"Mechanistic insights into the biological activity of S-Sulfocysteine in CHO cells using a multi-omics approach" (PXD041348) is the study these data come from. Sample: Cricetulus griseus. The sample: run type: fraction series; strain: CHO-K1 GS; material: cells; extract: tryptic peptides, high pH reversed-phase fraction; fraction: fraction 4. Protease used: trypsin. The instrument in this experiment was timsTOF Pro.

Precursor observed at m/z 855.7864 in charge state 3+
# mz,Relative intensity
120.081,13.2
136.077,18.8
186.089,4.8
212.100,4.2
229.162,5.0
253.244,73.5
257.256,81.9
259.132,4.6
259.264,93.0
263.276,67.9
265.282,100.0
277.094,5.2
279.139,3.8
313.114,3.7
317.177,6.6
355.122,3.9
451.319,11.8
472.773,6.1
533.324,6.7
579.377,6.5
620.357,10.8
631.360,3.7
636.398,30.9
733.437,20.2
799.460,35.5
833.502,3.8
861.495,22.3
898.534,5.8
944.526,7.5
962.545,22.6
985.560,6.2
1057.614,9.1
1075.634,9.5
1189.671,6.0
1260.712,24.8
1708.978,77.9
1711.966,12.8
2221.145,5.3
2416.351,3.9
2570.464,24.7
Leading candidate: [TMTpro]-LDSLQTLNAC[Carbamidomethyl]C[Carbamidomethyl]SVYGQK[TMTpro] (0.99)
PTMs: a TMTpro tag on the N-terminus, carbamidomethylation on C10, carbamidomethylation on C11 and a TMTpro tag on K17
Calculated monoisotopic mass: 2564.3224 Da
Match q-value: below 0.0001
From protein: MMS19 nucleotide excision repair protein (Mms19, A0A8C2MUL4)
Organism: Cricetulus griseus
Precursor neutral mass: 2564.337 Da
Fragment ions:
y1 451.319
y2 579.377
y3 636.398
y4 799.460
y5 898.534
y6 985.560
b2 533.324
b3 620.357
b4 733.437
b5 861.495
b6 962.545
b7 1075.634
b8 1189.671
b9 1260.712
b6-H2O 944.526
b7-H2O 1057.614
a5 833.502
immonium Y 136.077